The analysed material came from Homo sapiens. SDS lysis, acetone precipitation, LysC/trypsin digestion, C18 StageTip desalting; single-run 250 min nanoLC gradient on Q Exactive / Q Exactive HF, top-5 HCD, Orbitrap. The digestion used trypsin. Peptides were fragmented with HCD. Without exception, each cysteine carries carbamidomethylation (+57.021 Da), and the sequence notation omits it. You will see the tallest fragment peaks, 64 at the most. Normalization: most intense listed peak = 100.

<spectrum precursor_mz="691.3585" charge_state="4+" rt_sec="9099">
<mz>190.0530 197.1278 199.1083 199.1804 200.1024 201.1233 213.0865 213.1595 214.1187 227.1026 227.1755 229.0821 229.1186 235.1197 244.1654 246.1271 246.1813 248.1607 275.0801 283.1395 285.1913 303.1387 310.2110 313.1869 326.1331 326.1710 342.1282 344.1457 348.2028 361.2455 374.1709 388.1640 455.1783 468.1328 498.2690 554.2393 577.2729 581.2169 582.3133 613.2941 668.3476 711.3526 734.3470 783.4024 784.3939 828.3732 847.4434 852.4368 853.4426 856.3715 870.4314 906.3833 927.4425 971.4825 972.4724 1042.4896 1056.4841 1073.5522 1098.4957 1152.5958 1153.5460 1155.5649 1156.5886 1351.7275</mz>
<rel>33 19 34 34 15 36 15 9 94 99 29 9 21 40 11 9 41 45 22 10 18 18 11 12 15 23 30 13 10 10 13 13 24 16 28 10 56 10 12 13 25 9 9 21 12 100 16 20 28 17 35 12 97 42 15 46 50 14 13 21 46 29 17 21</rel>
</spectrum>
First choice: GGVVNCLEPHPHLPVLATSGLDHDVK selected as M+1
Probability correct: 85%
Monoisotopic mass: 2760.4017 Da
Share of listed intensity explained: 19%
Protein: DDB1- and CUL4-associated factor 8 (DCAF8, Q5TAQ9)
Protein positions: 478-503
Protein's organism: Homo sapiens
Precursor neutral mass: 2761.405 Da (M+1 peak)
Order not fixed by the main ion series: G1-V3, N5-L13, P14-A17, G20-L21, H23-D24, V25-K26
Explained peaks:
ion	m/z
y2	246.18
y4	498.27
y5	613.29
y7	783.40
y8	870.43
y9	971.48
y13	1351.73
b3	214.12
b4	313.19
a4	285.19